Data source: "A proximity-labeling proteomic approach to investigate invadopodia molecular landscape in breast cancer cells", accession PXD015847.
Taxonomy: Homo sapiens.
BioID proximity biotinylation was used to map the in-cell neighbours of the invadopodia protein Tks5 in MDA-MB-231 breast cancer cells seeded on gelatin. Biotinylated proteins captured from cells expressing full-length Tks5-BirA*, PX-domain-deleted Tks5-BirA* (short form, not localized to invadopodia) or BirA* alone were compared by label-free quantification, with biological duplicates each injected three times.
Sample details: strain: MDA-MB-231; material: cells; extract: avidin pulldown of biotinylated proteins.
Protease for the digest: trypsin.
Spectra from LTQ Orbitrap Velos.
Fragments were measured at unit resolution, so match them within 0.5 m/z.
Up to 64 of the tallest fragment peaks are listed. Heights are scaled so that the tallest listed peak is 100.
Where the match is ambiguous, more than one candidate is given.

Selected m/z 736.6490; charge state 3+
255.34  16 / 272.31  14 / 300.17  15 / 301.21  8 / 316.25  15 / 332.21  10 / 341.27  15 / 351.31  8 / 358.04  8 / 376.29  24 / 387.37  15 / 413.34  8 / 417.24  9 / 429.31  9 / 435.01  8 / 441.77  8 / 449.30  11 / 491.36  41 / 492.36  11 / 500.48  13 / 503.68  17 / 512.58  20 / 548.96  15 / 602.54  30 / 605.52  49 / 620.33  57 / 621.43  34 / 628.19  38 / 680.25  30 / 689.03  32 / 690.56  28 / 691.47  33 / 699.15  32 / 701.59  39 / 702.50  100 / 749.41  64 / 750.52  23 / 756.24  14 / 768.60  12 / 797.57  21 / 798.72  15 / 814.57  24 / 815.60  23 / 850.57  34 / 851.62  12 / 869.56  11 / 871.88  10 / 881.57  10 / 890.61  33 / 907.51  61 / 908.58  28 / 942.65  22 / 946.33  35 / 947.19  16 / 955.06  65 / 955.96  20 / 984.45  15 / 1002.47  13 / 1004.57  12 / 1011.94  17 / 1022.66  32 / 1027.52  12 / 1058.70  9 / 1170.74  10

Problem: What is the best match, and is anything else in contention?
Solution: WLEKQEQDEDGTEEDNSR [0.99]

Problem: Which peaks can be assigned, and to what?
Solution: {"272.31": "a2+", "300.17": "b2+", "376.29": "y3+", "429.31": "b3+", "491.36": "y4+", "492.36": "y4+ isotope", "620.33": "y5+", "680.25": "b11++", "749.41": "y6+", "750.52": "y6+ isotope", "814.57": "b6+", "850.57": "y7+", "851.62": "y7+ isotope", "890.61": "y15++", "907.51": "y8+", "908.58": "y8+ isotope", "942.65": "b7+", "955.06": "y16++", "1022.66": "y9+"}

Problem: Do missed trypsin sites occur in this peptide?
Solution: Uncut after K4; total 1.

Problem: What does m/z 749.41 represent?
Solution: The signal at m/z 749.41 is annotated y6+: the last 6 residues (EEDNSR), charge 1+.

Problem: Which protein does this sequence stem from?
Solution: Partitioning defective 3 homolog (PARD3, Q8TEW0), residues 232 to 249.

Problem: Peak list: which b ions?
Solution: b2, b3, b6, b7 and b11.